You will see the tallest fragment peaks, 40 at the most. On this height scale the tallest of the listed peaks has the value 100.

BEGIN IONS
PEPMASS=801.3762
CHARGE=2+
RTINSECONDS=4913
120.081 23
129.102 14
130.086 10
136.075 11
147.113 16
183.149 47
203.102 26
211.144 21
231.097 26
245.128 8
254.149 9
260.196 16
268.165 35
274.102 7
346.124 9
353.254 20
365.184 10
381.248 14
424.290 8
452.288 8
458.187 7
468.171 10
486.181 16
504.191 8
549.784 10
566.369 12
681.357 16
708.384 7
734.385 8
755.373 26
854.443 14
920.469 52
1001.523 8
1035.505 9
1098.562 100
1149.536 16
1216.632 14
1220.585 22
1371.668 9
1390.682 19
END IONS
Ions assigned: 147.113: y_1 | 365.184: y_3 | 755.373: y_7 | 854.443: y_8 | 1098.562: y_10 | 549.784: y_10^2+ | 1371.668: y_13 | 231.097: b_2 | 346.124: b_3 | 504.191: b_5 | 129.102: y_1-H2O | 130.086: y_1-NH3 | 486.181: b_5-H2O | 203.102: a_2 | 245.128: int. PF | 274.102: int. DGT | 120.081: imm. F
Sequence: TEDGTPFVSGFVMSK [0.99]
PTMs: none
Theoretical neutral mass: 1600.7443 Da
Precursor mass error: -4.0 ppm
Backbone bonds with an ion: 7 of 14
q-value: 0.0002
Measured neutral mass: 1600.738 Da

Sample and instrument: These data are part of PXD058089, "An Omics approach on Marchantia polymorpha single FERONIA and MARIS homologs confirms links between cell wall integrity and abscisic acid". Sample organism: Marchantia polymorpha. The sample: run type: fraction series; material: thallus with rhizoids; pooled conditions: Tak-1, Tak-2, Mpfer-1, Mpmri-1; extract: strong cation exchange fractionation; fraction: SCX fraction 6. Peptides were produced with trypsin as the protease. Measured on Q Exactive Plus (HCD).